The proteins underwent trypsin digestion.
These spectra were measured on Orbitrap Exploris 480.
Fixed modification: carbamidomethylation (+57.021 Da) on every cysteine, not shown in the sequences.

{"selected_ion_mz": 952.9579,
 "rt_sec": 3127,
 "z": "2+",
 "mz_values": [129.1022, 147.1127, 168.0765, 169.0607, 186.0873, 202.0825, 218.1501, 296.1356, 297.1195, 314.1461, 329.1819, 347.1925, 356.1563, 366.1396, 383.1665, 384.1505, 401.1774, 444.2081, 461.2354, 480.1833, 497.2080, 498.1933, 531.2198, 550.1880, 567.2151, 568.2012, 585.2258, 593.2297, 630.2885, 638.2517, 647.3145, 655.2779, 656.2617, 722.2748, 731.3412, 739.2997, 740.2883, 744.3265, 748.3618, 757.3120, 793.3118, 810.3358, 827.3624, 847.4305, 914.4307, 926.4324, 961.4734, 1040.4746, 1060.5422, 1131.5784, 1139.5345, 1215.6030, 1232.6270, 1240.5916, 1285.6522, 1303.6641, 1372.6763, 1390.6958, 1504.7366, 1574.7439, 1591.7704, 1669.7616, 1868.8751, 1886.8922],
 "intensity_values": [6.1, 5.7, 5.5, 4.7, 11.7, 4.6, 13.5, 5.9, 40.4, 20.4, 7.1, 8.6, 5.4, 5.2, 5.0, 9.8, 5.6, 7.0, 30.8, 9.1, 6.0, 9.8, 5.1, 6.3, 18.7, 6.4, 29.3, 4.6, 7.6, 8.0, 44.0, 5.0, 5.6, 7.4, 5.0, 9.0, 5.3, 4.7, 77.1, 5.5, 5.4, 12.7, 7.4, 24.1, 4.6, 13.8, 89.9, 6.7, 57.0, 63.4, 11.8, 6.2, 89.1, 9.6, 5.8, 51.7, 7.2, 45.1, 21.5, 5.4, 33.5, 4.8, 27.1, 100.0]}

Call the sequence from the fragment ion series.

Charge 2+ and m/z 952.9579 put the neutral mass of the precursor at 1903.901 Da.

The y ions, taken from the C-terminus, build up from water plus a proton (19.018):
y1 147.1127: +128.0949 = K
y2 218.1501: +71.0374 = A
y3 347.1925: +129.0424 = E
y4 461.2354: +114.0429 = N
y5 647.3145: +186.0791 = W
y6 748.3618: +101.0473 = T
y7 847.4305: +99.0687 = V
y8 961.4734: +114.0429 = N
y9 1060.5422: +99.0688 = V
y10 1131.5784: +71.0362 = A
y11 1232.6270: +101.0486 = T
y12 1303.6641: +71.0371 = A
y13 1390.6958: +87.0317 = S
y14 1504.7366: +114.0408 = N
y15 1591.7704: +87.0338 = S
Interval from the last y ion to the full peptide (MH+): 313.14 = a gap that this step does not resolve

The b series is read from the N-terminus and starts from a proton (1.007):
b2 186.0873: +185.0800 = tentatively A + N, or G + Q, order unknown
b3 314.1461: +128.0588 = Q
b4 401.1774: +87.0313 = S

Sequence with mass gaps: [gap 185.0800]QSNSATAVNVTWNEAK.

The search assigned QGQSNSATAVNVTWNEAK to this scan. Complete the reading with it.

QG weighs 185.080, for the gap of 185.0800.
The whole peptide comes to 1903.902 Da, against 1903.901 measured.

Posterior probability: 0.99
Peaks accounted for: 129.10 [y(1)-H2O]; 147.11 [y(1)]; 168.08 [b(2)-H2O]; 169.06 [b(2)-NH3]; 186.09 [b(2)]; 202.08 [int. SN]; 218.15 [y(2)]; 296.14 [b(3)-H2O]; 297.12 [b(3)-NH3]; 314.15 [b(3)]; 329.18 [y(3)-H2O]; 347.19 [y(3)]; 383.17 [b(4)-H2O]; 384.15 [b(4)-NH3]; 401.18 [b(4)]; 444.21 [y(4)-NH3]; 461.24 [y(4)]; 497.21 [b(5)-H2O]; 498.19 [b(5)-NH3]; 531.22 [int. TWNE]; 585.23 [b(6)-NH3]; 630.29 [y(5)-NH3]; 647.31 [y(5)]; 655.28 [b(7)-H2O]; 656.26 [b(7)-NH3]; 731.34 [y(6)-NH3]; 748.36 [y(6)]; 757.31 [b(8)-NH3]; 827.36 [b(9)-H2O]; 847.43 [y(7)]; 926.43 [b(10)-H2O]; 961.47 [y(8)]; 1040.47 [b(11)-H2O]; 1060.54 [y(9)]; 1131.58 [y(10)]; 1139.53 [b(12)-H2O]; 1215.60 [y(11)-NH3]; 1232.63 [y(11)]; 1240.59 [b(13)-H2O]; 1285.65 [y(12)-H2O]; 1303.66 [y(12)]; 1372.68 [y(13)-H2O]; 1390.70 [y(13)]; 1504.74 [y(14)]; 1574.74 [y(15)-NH3]; 1591.77 [y(15)]; 1669.76 [b(16)-H2O]